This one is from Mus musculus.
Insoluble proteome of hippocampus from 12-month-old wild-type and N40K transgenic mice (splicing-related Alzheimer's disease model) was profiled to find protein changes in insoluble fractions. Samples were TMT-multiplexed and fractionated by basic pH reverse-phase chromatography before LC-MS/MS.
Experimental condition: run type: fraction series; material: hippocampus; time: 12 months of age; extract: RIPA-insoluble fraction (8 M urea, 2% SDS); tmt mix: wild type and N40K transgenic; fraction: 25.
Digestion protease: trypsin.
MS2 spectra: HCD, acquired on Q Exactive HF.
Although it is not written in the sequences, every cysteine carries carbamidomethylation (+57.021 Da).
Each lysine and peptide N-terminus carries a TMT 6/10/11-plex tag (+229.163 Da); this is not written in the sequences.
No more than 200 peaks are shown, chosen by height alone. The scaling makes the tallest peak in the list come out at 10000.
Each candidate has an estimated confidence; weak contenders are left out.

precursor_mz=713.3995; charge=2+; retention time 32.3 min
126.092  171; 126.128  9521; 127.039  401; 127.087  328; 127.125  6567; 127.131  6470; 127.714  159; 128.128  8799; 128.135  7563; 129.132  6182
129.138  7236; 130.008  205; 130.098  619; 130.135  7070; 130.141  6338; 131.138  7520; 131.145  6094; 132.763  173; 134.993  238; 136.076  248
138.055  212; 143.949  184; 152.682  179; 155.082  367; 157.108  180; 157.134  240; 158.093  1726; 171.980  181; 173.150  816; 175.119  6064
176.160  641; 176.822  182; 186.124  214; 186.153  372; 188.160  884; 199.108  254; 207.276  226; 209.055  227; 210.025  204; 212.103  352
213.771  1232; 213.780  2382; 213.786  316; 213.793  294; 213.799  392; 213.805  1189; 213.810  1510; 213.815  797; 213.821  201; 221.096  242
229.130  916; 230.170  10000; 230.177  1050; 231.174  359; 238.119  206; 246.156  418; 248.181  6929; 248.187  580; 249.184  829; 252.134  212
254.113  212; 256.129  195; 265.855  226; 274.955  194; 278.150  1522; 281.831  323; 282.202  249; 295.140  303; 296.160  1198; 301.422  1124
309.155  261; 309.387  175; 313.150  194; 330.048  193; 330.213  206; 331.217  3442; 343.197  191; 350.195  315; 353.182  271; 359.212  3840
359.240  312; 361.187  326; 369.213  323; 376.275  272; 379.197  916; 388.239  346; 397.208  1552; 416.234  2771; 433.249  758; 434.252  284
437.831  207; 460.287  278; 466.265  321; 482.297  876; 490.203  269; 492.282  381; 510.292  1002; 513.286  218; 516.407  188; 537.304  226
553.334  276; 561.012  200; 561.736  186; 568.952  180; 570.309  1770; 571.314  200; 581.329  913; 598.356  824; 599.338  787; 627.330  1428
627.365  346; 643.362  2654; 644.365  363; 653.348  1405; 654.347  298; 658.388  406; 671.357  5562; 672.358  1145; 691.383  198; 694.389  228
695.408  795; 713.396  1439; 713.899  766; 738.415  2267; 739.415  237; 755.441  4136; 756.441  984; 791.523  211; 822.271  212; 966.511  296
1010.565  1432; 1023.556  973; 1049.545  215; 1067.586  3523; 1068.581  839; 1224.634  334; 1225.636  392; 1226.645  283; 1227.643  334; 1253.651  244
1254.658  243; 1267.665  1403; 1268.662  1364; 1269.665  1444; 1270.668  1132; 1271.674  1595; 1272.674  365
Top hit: EGPGTPPTTLAR, confident
Modified residues: only the fixed ones
Monoisotopic mass: 1424.7826 Da
Explained intensity: 74%
Bond coverage: 10 of 11
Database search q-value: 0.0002
Source protein: Membrane-associated phosphatidylinositol transfer protein 1 (Pitpnm1, O35954)
Position in protein: 1218-1229
Organism: Mus musculus
Order not fixed by the main ion series: P7-T8
Assigned peaks: 126.128 reporter | 127.125 reporter | 127.131 reporter | 128.128 reporter | 128.135 reporter | 129.132 reporter | 129.138 reporter | 130.135 reporter | 130.141 reporter | 131.138 reporter | 131.145 reporter | 157.108 y1-H2O | 158.093 y1-NH3 | 175.119 y1 | 212.103 GPG internal | 229.130 y2-NH3 | 230.170 whole tag | 231.174 whole tag iso1 | 238.119 PGT-H2O internal | 246.156 y2 | 256.129 PGT internal | 278.150 TPP-H2O internal | 296.160 TPP internal | 313.150 GPGT internal | 331.217 a1 | 353.182 PGTP internal | 359.212 b1 | 359.240 y3 | 388.239 a2 | 397.208 TPPT internal | 416.234 b2 | 460.287 y4 | 510.292 PPTTL internal | 513.286 b3 | 570.309 b4 | 571.314 b4 iso1 | 581.329 PPTTLA internal | 643.362 a5 | 644.365 a5 iso1 | 653.348 b5-H2O | 654.347 b5-H2O iso1 | 658.388 y6 | 671.357 b5 | 672.358 b5 iso1 | 713.396 precursor 2+ | 713.899 precursor 2+ iso1 | 738.415 y7-NH3 | 739.415 y7-NH3 iso1 | 755.441 y7 | 756.441 y7 iso1 | 966.511 b8 | 1010.565 y10 | 1049.545 b9-H2O | 1067.586 y11 | 1068.581 y11 iso1